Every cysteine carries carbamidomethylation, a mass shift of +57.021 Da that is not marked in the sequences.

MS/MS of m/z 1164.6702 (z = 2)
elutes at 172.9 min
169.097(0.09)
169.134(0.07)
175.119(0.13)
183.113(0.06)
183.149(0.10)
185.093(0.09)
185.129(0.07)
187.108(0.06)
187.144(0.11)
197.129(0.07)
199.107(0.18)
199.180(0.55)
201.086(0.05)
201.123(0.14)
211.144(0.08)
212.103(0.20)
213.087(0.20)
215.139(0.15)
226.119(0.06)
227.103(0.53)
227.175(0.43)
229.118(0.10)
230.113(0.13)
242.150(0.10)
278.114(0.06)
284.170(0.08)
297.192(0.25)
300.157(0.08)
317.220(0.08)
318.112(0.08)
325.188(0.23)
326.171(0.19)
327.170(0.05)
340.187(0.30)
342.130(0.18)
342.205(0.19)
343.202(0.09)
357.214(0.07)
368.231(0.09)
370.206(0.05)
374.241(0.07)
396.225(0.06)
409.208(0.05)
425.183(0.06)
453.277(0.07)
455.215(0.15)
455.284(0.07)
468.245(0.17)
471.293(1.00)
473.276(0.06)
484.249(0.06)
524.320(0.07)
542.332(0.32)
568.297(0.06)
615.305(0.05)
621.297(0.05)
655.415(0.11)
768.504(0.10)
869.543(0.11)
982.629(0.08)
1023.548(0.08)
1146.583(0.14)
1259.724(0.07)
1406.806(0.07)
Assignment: LLLDPELQFNYLTLLAPGGIK
Conf.: 0.99
Elemental formula: C111H178N24O30 | Precursor mass error: +5.1 ppm | Matched intensity: 54% | Bond coverage: 12 of 20 | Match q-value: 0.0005 | Residues the ladder does not order: L3-D4, P5-Q8, N10-Y11, G19-K21
Assigned peaks: a2 199.180, internal PGG 212.103, internal APG 226.119, b2 227.175, y3 317.220, internal PGGI 325.188, internal LDP 326.171, internal PEL 340.187, internal DPE 342.130, internal LLD 342.205, y4-NH3 357.214, y4 374.241, internal FNY 425.183, internal LDPE 455.215, b4 455.284, internal PELQ 468.245, y5 471.293, y6 542.332, y7 655.415, y8 768.504, y9 869.543, y10 982.629, y12 1259.724, y13 1406.806

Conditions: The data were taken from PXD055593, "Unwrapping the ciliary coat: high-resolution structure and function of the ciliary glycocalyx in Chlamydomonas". The analysed material came from Chlamydomonas reinhardtii. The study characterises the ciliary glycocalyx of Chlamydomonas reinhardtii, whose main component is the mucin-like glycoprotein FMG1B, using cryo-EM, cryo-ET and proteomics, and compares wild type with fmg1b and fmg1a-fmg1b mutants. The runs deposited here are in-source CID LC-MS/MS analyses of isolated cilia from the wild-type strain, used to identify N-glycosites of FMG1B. Conditions of this sample: strain: M32; genotype: wild type; material: isolated cilia. Proteins were proteolysed with trypsin. Tandem mass spectra were obtained on Q Exactive HF by means of HCD fragmentation.